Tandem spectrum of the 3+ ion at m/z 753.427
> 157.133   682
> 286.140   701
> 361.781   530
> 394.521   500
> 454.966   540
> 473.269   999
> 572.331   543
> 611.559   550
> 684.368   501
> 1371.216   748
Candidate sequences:
#1 VADLLVGIGHDRPVVMLPATGK - 60%
#2 something unlisted - 40%
Identified fragments:
286.140 → b3+
473.269 → y5+

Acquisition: The material is from Cupriavidus metallidurans CH34. Recorded for this sample: medium: Tris-buffered mineral salt medium with sodium gluconate. Protein digestion was performed with trypsin. Note that the data were acquired on Orbitrap Exploris 480 with HCD fragmentation.